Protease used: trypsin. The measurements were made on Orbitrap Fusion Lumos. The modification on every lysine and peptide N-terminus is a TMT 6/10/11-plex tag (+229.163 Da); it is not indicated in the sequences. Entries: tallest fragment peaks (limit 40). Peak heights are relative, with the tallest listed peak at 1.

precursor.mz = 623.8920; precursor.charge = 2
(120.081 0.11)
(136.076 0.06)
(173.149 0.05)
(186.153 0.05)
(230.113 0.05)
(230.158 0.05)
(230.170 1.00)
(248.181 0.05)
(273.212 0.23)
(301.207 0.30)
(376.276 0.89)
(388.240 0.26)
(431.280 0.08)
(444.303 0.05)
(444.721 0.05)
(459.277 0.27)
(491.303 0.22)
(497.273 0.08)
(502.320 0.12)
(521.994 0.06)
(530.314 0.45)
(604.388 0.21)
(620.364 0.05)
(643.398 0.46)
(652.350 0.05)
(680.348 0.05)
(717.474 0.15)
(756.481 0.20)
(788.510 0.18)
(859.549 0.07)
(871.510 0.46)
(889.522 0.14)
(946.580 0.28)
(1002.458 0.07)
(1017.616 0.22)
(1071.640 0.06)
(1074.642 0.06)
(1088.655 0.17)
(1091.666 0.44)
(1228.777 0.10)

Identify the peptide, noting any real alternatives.
ASAALLDK, 0.99

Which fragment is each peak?
376.28: y1
491.30: y2
604.39: y3
717.47: y4
788.51: y5
859.55: y6
946.58: y7
301.21: b1
388.24: b2
459.28: b3
530.31: b4
643.40: b5
756.48: b6
871.51: b7
273.21: a1
431.28: a3
502.32: a4
230.11: internal SAA
230.17: tag ion

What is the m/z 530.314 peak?
The ion b4 accounts for m/z 530.314: the first 4 residues (ASAA), charge 1+.

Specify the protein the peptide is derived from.
U3 small nucleolar ribonucleoprotein protein IMP3 (IMP3, A0A8C0MSU6), residues 75 to 82.

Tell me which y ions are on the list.
y1, y2, y3, y4, y5, y6 and y7.

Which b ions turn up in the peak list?
b1, b2, b3, b4, b5, b6 and b7.